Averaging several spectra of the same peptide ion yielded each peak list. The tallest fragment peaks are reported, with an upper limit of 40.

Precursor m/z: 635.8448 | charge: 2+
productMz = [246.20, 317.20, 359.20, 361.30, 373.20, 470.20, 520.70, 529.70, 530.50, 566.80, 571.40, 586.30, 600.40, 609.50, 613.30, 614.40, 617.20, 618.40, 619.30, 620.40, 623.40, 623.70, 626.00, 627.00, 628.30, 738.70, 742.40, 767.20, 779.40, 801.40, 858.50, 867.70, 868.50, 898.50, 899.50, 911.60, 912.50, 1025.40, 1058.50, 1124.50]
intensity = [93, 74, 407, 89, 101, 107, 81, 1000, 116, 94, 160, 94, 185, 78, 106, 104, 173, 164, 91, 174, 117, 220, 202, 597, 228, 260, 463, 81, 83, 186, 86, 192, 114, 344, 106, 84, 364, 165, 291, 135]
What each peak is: y2 = 246.20; y3 = 361.30; b3 = 373.20; y10^2+ = 529.70; y5 = 571.40; y11^2+ = 586.30; precursor-18^2+ = 627.00; y6 = 628.30; y7 = 742.40; b8-18 = 779.40; y9 = 898.50; y9 isotope = 899.50; b10 = 1025.40; y10 = 1058.50; b11 = 1124.50
Suggested sequence: VIC[+57.0215]GVNGPIDVK
Match probability: 0.99
Intensity explained: 51%
Bond coverage: 9 of 11
Protein: Exosome complex component rrp46 (rrp46, O42894)
Protein positions: 23-34

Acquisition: The biological source of the sample is Schizosaccharomyces pombe. Precursors were fragmented using CID. Low-resolution MS/MS; allow 0.5 m/z on fragment masses.